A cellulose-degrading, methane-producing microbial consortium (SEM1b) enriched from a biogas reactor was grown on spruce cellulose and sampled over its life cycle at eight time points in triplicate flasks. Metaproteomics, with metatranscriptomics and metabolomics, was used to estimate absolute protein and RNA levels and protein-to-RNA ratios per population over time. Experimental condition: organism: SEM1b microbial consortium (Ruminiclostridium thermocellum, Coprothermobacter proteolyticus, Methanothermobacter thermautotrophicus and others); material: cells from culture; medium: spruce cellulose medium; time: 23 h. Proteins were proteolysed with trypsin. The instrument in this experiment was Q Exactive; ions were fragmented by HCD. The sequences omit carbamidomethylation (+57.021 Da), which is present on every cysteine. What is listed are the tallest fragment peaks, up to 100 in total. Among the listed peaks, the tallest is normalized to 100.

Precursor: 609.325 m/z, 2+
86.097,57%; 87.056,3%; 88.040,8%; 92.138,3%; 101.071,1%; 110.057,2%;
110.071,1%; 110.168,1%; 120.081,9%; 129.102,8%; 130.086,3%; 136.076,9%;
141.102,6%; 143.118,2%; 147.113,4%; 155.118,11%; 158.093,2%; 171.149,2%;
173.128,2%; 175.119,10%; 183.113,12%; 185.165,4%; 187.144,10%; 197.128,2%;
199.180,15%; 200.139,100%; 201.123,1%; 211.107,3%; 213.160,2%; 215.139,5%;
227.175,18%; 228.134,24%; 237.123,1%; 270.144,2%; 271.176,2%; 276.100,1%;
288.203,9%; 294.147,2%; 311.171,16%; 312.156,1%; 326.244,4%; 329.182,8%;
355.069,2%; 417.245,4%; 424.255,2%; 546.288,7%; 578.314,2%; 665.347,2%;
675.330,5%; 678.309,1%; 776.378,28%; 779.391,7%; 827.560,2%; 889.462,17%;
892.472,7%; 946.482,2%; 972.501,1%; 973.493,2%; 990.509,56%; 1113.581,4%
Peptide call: NITITEEELR (prob. 99%)
Mods: none; Chemical formula: C51H88N14O20; Intensity explained: 69%; Backbone bonds with an ion: 8 of 9; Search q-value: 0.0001; Organism: Acetivibrio thermocellus; Precursor neutral mass: 1216.635 Da; Order not fixed by the main ion series: N1-I2
Matched peaks: [(86.097, "imm. L/I"), (87.056, "a1"), (158.093, "y1-NH3"), (175.119, "y1"), (187.144, "int. IT-CO"), (197.128, "int. IT-H2O"), (200.139, "a2"), (211.107, "b2-NH3"), (215.139, "int. IT"), (228.134, "b2"), (271.176, "y2-NH3"), (288.203, "y2"), (311.171, "b3-H2O"), (312.156, "b3-NH3"), (329.182, "b3"), (417.245, "y3"), (424.255, "b4-H2O"), (546.288, "y4"), (675.330, "y5"), (776.378, "y6"), (889.462, "y7"), (972.501, "y8-H2O"), (990.509, "y8")]
Likely interfering peptide: ILVINSGSSSLK (2+, m/z 609.36): y1 147.113, b2 227.175, b3 326.244, y6 578.314, y7 665.347, y8 779.391, y9 892.472